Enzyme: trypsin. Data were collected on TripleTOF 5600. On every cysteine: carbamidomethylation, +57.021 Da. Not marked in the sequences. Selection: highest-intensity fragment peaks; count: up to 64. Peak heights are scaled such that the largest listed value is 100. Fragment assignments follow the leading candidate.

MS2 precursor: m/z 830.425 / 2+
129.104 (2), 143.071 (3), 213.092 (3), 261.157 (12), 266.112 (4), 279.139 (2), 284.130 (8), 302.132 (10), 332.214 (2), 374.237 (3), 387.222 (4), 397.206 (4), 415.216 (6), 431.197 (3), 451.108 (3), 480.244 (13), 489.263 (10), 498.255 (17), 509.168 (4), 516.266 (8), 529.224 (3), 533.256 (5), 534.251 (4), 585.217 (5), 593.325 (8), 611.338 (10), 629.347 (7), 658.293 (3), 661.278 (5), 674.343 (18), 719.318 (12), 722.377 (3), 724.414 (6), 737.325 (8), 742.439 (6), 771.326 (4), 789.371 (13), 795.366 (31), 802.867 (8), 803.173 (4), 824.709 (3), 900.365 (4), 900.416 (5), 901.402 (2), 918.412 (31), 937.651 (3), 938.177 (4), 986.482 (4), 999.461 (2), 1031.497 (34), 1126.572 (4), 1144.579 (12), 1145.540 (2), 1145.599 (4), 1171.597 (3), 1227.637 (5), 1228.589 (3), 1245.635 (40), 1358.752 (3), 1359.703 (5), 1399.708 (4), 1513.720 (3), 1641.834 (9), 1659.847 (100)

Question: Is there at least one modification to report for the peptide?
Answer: No, nothing to report.

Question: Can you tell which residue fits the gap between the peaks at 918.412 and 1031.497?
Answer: The step is 113.085; leucine or isoleucine (L/I) has residue mass 113.084 and matches it.

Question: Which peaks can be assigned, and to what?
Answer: 261.157 is y2 +NK, 374.237 is y3 +L, 489.263 is y4 +D, 674.343 is y6 +GQ, 789.371 is y7 +D, 918.412 is y8 +E, 1031.497 is y9 +L, 1144.579 is y10 +L, 1245.635 is y11 +T, 302.132 is b3 +ETA, 415.216 is b4 +I, 516.266 is b5 +T, 629.347 is b6 +L, 742.439 is b7 +L, 1171.597 is b11, 1399.708 is b13 +DL, 1513.720 is b14 +N, 900.416 is y8-H2O, 1126.572 is y10-H2O, 1227.637 is y11-H2O, 1228.589 is y11-NH3, 397.206 is b4-H2O, 498.255 is b5-H2O, 611.338 is b6-H2O, 724.414 is b7-H2O, 387.222 is a4, 1659.847 is parent

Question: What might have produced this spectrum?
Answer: ETAITLLEDGQDLNK (prob. 99%)

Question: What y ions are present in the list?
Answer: y2, y3, y4, y6, y7, y8, y9, y10 and y11.